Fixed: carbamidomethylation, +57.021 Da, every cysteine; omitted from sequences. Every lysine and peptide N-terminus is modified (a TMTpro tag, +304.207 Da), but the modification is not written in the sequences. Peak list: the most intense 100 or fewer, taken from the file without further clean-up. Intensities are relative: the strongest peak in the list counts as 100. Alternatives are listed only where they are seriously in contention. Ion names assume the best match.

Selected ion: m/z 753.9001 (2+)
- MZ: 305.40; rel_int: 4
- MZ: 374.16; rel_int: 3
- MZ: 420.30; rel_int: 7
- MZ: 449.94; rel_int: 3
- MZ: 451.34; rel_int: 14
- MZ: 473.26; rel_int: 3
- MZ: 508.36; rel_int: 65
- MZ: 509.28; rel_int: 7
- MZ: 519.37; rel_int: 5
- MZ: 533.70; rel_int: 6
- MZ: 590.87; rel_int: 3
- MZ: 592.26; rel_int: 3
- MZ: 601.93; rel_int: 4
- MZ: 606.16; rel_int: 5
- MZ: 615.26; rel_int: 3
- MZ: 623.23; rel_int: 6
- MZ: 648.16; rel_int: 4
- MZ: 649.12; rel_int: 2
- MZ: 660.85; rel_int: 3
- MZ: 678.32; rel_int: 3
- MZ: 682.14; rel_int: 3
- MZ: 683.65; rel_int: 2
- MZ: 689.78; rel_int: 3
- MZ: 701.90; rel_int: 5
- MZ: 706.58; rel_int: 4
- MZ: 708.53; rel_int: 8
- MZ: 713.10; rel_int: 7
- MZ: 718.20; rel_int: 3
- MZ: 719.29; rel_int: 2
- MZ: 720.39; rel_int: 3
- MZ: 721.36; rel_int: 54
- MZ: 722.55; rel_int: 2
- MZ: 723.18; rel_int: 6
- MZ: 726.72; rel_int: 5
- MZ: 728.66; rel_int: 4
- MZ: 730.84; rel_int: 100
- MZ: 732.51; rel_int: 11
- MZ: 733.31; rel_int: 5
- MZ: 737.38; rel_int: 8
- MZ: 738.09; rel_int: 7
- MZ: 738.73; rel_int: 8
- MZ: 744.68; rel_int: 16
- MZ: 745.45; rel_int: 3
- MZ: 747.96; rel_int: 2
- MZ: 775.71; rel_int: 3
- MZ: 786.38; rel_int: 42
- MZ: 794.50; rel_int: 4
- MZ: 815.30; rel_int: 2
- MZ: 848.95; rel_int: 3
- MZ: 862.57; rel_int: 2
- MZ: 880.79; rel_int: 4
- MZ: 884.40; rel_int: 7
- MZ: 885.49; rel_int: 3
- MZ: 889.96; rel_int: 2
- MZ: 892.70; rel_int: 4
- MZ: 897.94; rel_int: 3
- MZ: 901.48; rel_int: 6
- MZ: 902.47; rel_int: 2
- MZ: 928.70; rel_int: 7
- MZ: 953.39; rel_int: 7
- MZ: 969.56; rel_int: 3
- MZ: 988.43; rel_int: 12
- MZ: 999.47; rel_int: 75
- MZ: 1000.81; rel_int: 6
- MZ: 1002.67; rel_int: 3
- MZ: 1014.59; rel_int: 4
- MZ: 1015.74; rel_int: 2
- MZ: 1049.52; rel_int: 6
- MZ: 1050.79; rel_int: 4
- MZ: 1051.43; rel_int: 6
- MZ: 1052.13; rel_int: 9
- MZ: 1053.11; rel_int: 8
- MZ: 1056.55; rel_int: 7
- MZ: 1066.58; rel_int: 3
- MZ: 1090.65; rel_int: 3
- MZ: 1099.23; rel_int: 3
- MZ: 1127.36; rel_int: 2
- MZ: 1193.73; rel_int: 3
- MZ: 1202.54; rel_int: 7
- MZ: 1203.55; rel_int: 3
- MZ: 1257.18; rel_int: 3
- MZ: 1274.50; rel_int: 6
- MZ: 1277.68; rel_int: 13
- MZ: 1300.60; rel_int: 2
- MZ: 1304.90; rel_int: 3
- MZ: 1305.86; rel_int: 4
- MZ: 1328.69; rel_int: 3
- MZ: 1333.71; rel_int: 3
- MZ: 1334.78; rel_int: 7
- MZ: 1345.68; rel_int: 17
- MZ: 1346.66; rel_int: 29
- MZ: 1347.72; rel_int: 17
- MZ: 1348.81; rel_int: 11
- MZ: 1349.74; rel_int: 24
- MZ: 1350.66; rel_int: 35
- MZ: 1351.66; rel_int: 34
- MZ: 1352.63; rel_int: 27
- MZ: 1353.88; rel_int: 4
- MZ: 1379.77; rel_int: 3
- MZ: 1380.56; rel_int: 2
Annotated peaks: [(420.30, "b1"), (451.34, "y1"), (508.36, "y2"), (509.28, "y2 iso1"), (519.37, "b2"), (721.36, "b4"), (722.55, "b4 iso1"), (744.68, "precursor-H2O(2+)"), (786.38, "y4"), (901.48, "y5"), (902.47, "y5 iso1"), (988.43, "y6"), (999.47, "b6"), (1056.55, "b7")]
Sequences that fit:
- S[Formyl]VSDYDGK 90%
Chemical formula: C53[13C]14H105N11[15N]4O23
Calculated monoisotopic mass: 1505.7859 Da
Mass error: -0.2 ppm
Intensity explained: 33%
Bonds covered: 6 of 7
Taxon: Mus musculus
Neutral mass: 1505.786 Da
Order not shown by the fragments: Y5-D6

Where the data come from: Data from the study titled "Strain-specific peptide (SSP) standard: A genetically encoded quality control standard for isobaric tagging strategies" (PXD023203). The sample comes from Mus musculus. The sample: material: liver; mixed channels: liver from 8 mouse strains (129S1/SvImJ, A/J, C57BL/6J, CAST/EiJ, NOD/ShiLtJ, NZO/HlLtJ, PWK/PhJ, WSB/EiJ). Digest: trypsin. Mass spectrometer Orbitrap Eclipse, fragmentation CID. Fragment tolerance: 0.5 m/z.